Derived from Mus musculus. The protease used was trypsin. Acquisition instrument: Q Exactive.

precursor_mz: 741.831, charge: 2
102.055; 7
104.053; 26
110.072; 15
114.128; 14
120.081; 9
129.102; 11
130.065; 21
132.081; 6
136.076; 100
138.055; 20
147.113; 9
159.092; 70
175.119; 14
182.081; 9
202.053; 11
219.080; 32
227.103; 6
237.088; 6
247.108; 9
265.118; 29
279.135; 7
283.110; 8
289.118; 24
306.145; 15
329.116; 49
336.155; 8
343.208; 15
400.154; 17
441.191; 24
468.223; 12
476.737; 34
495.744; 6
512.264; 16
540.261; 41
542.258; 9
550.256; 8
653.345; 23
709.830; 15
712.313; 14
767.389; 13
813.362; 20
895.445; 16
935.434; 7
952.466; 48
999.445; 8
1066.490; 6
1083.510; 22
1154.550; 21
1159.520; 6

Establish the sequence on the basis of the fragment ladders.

In neutral form, the 2+ precursor at m/z 741.831 has a mass of 1481.647 Da.

y series, read from the C-terminus, starting from water plus a proton (19.018):
y1 182.081: +163.063 = Y
y2 329.116: +147.035 = M(+15.99)
y3 400.154: +71.038 = A
From the last y ion up to MH+: 1082.50 = an open gap

From the N-terminus, the b series, with one proton (1.007) as its origin:
b? 441.191: +440.184 = an open gap
b? 540.261: +99.070 = V
b? 653.345: +113.084 = L/I
b? 767.389: +114.044 = N
b? 895.445: +128.056 = Q
b? 952.466: +57.021 = G
b? 1083.510: +131.044 = M
b? 1154.550: +71.040 = A
From the last b ion up to MH+ less water: 310.09 = a mass that would fit M(+15.99) + Y

So far the sequence reads [gap 440.184]VLNQGMAM[+15.9949]Y, with masses in place of the unread parts. Each L may be isoleucine.

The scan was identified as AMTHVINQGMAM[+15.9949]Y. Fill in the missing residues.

440.184: AMTH, 440.184 by calculation
Calculated mass 1481.647 Da; observed 1481.647 Da.

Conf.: confident
Marked peaks: 136.076 (Y immonium); 329.116 (y2); 952.466 (b9); 540.261 (b5); 476.737 (b9++); 219.080 (internal-AM[+15.9949]); 265.118 (y2-CH4SO); 104.053 (M immonium); 441.191 (b4); 653.345 (b6); 1083.510 (b10); 1154.550 (b11); 400.154 (y3); 512.264 (a5); 895.445 (b8); 110.072 (H immonium); 709.830 (parent-CH4SO++); 767.389 (b7); 468.223 (b9-NH3++); 182.081 (y1); 542.258 (b10++); 336.155 (y3-CH4SO); 935.434 (b9-NH3); 1066.490 (b10-NH3)